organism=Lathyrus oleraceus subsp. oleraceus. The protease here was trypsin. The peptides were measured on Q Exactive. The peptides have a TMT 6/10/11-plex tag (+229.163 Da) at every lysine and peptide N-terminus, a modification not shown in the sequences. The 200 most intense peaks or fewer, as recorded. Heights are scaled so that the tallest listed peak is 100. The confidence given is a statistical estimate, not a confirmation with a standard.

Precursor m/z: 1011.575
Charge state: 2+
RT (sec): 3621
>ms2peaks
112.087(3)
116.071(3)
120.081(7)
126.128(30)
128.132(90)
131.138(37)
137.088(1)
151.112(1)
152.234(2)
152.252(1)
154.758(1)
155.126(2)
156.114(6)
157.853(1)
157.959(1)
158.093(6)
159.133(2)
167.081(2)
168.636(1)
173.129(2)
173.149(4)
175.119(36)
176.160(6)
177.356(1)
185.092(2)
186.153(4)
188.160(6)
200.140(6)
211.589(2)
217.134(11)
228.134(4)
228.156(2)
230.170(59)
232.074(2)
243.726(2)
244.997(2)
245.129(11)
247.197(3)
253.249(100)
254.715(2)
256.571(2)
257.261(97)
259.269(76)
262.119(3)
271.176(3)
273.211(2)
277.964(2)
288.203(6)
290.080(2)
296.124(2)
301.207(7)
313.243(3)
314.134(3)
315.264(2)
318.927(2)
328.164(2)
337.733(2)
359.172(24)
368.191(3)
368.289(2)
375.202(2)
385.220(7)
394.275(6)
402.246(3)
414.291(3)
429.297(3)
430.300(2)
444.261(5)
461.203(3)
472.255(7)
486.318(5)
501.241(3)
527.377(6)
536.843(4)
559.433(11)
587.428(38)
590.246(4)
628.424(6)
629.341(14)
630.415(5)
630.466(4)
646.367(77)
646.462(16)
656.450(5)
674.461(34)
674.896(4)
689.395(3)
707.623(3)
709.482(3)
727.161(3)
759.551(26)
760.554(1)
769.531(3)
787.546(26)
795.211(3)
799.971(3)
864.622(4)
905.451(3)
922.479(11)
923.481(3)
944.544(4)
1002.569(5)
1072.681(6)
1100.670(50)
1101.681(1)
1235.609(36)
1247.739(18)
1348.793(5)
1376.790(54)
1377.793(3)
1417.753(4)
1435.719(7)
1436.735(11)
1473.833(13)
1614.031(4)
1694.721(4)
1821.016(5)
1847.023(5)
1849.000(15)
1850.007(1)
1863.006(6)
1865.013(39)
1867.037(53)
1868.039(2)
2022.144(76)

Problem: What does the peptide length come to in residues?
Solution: Peptide length = 13 residues.

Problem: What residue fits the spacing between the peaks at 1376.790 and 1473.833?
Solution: The difference is 97.043, which corresponds to proline (P), residue mass 97.053.

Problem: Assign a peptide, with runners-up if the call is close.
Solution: KSLPSEFEPFNLR
Match probability: 0.99

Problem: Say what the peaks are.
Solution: Imm-R-NH3 at 112.087; Imm-F at 120.081; reporter ion at 126.128; reporter ion at 128.132; reporter ion at 131.138; y1-NH3 at 158.093; y1 at 175.119; cleaved tag at 230.170; y2-NH3 at 271.176; y2 at 288.203; PSE-H2O internal at 296.124; PSE internal at 314.134; PFN internal at 359.172; FNL internal at 375.202; y3-NH3 at 385.220; y3 at 402.246; PSEF internal at 461.203; PFNL internal at 472.255; a1 at 559.433; b1 at 587.428; PSEFE internal at 590.246; y5-NH3 at 629.341; y5 at 646.367; a2 at 646.462; b2-H2O at 656.450; b2 at 674.461; a3 at 759.551; a3 M+1 at 760.554; b3-H2O at 769.531; b3 at 787.546; y7-NH3 at 905.451; y7 at 922.479; y7 M+1 at 923.481; p-H2O++ at 1002.569; a6 at 1072.681; b6 at 1100.670; b6 M+1 at 1101.681; y10 at 1235.609; b7 at 1247.739; a8 at 1348.793; b8 at 1376.790; b8 M+1 at 1377.793; y12 at 1435.719; y12 M+1 at 1436.735; b9 at 1473.833; p at 2022.144